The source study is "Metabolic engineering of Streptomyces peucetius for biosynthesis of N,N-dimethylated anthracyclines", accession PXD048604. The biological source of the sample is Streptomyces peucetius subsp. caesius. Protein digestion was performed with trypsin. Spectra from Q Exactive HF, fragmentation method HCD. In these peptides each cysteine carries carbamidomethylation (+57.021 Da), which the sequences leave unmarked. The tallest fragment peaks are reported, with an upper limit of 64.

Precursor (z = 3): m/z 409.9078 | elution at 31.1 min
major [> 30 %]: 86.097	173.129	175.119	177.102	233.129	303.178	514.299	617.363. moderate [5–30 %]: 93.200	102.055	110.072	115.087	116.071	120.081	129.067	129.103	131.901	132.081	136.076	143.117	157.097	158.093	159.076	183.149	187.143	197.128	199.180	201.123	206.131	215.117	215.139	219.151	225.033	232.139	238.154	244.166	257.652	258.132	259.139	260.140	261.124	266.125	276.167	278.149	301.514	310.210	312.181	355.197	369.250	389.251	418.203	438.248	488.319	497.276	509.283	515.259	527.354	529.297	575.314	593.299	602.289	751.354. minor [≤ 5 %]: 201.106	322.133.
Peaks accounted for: 175.119 y1, 232.139 y2, 303.178 y3, 418.203 y4, 515.259 y5, 258.132 y5 2+, 602.289 y6, 527.354 b5, 158.093 y1-NH3, 215.117 y2-NH3, 86.097 immonium L/I
First choice: AKLTIVSPDAGR (firm)
Mods: none | Molecular formula: C53H94N16O17 | Calculated mass: 1226.6983 Da | Precursor mass error: +2.7 ppm | Bond coverage: 7 of 11 | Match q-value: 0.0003 | Residues whose order the peaks leave open: A1-I5